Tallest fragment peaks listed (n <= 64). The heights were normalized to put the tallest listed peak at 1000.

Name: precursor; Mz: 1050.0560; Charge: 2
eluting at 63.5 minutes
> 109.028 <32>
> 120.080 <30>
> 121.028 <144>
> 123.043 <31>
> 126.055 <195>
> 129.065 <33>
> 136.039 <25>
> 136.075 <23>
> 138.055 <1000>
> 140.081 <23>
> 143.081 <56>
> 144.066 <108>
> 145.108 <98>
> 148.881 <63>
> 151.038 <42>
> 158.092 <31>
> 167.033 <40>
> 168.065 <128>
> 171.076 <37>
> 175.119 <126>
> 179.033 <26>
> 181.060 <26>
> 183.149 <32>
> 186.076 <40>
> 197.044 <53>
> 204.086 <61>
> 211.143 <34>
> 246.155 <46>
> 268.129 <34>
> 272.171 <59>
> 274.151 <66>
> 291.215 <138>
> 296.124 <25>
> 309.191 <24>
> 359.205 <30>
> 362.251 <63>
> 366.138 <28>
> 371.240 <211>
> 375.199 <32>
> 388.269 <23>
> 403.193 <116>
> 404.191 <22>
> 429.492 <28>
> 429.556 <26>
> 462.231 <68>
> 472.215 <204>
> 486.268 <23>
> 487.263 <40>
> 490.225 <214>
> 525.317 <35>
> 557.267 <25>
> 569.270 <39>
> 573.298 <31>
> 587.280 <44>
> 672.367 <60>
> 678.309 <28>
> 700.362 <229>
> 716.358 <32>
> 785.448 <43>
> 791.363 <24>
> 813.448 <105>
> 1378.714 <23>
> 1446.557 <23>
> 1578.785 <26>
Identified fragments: y1 at 175.119 | y2 at 272.171 | y3 at 371.240 | y4 at 486.268 | y5 at 573.298 | y6 at 672.367 | b1 at 274.151 | b2 at 403.193 | b3 at 490.225 | b4 at 587.280 | b5 at 700.362 | b6 at 813.448 | y1-NH3 at 158.092 | b3-H2O at 472.215 | b4-H2O at 569.270 | a1 at 246.155 | a2 at 375.199 | a3 at 462.231 | a6 at 785.448 | tag ion at 145.108
Hits: {"[+144.1021]-EESPLLIGQQSTVSDVPR": "confident"}
Modified residues: an iTRAQ 4-plex tag on the N-terminus
Formula: C87[13C]3H151N24[15N]O32
Monoisotopic mass: 2098.1028 Da
Error: -2.5 ppm
Share of listed intensity explained: 38%
Bond coverage: 12 of 17
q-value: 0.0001
Organism: Homo sapiens
Precursor neutral mass: 2098.097 Da
Stretches of unproven order: I7-T12

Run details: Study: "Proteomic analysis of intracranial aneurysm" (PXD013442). Sample: Homo sapiens. The study examines the proteomic basis of intracranial aneurysm formation, rupture and subsequent cerebral vasospasm. Pooled brain vessel tissue and serum from three patient subgroups with intracranial aneurysm and a control group without cerebrovascular disorder were compared by iTRAQ labelling, with each run holding all four groups. Sample details: material: brain vessel tissue; groups in itraq mix: control and three intracranial aneurysm subgroups (pooled). Digest: trypsin. Data were collected with HCD fragmentation on LTQ Orbitrap.